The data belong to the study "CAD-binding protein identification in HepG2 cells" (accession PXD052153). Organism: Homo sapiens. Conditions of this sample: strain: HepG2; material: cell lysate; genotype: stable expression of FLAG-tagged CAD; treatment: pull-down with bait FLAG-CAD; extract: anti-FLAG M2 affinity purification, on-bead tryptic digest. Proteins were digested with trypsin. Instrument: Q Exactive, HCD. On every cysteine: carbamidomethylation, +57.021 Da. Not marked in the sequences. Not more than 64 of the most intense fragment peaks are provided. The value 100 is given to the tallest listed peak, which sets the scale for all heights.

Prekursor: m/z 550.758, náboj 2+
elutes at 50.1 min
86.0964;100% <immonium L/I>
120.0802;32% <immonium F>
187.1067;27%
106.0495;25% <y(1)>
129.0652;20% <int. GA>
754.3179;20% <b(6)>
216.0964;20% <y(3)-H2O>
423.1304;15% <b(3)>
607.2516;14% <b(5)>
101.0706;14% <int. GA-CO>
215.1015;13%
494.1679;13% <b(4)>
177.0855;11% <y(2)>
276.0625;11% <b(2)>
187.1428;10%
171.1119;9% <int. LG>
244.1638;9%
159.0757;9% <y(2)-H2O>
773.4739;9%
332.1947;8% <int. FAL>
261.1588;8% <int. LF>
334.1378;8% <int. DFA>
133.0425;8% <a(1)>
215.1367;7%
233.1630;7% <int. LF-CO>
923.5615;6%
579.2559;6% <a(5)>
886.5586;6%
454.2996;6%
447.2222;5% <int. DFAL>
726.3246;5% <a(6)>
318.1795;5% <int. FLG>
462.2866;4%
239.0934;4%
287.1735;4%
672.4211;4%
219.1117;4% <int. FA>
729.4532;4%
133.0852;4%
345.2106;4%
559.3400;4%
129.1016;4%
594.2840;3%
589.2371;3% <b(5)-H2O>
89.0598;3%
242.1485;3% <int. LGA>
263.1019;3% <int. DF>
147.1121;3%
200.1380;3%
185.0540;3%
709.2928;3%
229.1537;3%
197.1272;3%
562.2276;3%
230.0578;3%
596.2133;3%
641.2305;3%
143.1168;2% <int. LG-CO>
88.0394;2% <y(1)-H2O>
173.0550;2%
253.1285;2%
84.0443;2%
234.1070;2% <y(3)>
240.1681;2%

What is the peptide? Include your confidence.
{"CDFALFLGAS": "99%"}